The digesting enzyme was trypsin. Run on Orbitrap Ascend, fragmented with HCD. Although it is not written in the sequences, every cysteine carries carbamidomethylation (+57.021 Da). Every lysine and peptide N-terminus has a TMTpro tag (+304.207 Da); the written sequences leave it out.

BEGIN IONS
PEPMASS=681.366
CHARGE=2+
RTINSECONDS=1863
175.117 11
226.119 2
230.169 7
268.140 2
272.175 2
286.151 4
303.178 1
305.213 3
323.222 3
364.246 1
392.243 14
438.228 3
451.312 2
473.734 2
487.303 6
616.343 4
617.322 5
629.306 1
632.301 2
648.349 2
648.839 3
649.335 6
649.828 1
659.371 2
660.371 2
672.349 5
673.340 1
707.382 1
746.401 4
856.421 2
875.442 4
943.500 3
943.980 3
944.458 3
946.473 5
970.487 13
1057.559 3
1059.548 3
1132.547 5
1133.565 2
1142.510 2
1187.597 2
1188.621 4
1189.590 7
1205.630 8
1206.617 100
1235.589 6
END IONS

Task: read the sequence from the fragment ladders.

The precursor ion at m/z 681.366 carries charge 2+, so its neutral mass is 1360.717 Da.

Here is the y series, read from the C-terminus and starting from water plus a proton (19.018):
y1 175.117: +156.099 = R
y2 303.178: +128.061 = Q
y4 487.303: +184.125 = possibly A + L/I (order not shown)
y5 616.343: +129.040 = E
y? 970.487: +354.144 = an open gap
Intact peptide (MH+) less the final y ion: 391.24 = S with the terminal +304.21

Take a proton (1.007) as the start and read the b series from the N-terminus:
b1 392.243: +391.236 = S with the terminal +304.21
b? 746.401: +354.158 = an open gap
b? 875.442: +129.041 = E
b? 946.473: +71.031 = A
b? 1059.548: +113.075 = L/I
MH+ minus water minus the last b ion: 284.17 = possibly Q + R (order not shown)

Combined: S[354.158 Da]EALQR. These steps give only the mass of each gap. Read L as L or I.

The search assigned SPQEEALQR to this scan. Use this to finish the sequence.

PQE accounts for the 354.158 gap (calc. 354.154).
The peptide's calculated mass is 1360.727 Da.

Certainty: 99%
Peak assignments: {"y1 +R": 175.117, "y2 +Q": 303.178, "y4 +AL": 487.303, "y5 +E": 616.343, "y8 +PQE": 970.487, "b1 +S": 392.243, "b4 +PQE": 746.401, "b5 +E": 875.442, "b6 +A": 946.473, "b7 +L": 1059.548, "y2-NH3": 286.151, "y7-NH3": 856.421, "a1": 364.246, "cleaved tag": 305.213}